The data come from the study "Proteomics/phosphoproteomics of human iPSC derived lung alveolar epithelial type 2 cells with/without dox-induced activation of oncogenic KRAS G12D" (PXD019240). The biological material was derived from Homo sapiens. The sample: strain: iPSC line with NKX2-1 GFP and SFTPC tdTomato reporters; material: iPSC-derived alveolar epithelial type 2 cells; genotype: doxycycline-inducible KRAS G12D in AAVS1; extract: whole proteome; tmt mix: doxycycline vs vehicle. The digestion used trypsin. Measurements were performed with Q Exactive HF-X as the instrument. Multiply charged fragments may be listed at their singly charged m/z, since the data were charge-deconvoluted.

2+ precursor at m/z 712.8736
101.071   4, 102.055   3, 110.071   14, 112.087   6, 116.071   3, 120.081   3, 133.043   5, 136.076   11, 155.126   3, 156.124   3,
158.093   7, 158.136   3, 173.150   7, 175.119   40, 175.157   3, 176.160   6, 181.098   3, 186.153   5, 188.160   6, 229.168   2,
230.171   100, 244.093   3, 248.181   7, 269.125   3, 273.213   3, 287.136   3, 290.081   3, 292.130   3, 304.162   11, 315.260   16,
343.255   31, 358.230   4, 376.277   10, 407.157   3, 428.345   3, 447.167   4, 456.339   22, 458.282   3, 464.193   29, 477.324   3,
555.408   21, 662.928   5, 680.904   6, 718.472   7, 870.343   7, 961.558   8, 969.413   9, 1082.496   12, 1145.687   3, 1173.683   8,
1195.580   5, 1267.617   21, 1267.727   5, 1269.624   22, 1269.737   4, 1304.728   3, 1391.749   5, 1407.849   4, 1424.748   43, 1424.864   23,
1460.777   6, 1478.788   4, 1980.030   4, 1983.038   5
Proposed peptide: (+229.16)-LIVYQDC(+57.02)ER (very strong)
PTMs: a TMT 6/10/11-plex tag on the N-terminus and carbamidomethylation on C7
Elemental formula: C59[13C]4H102N15[15N]O19S
Theoretical neutral mass: 1423.7332 Da
Matched intensity: 63%
Cleavages seen: 7 of 8
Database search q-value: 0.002
Measured neutral mass: 1423.733 Da
Residues the ladder does not order: Q5-D6
Peak annotations:
mz,ion
101.07,imm(Q)
102.06,imm(E)
112.09,imm(R-NH3)
133.04,imm(C(cam))
136.08,imm(Y)
158.09,y1-NH3
175.12,y1
230.17,intact tag
287.14,y2-NH3
304.16,y2
315.26,a1
343.26,b1
407.16,int YQD
428.35,a2
447.17,y3-NH3
456.34,b2
464.19,y3
555.41,b3
718.47,b4
870.34,y6
961.56,b6
969.41,y7
1082.50,y8
1424.75,prec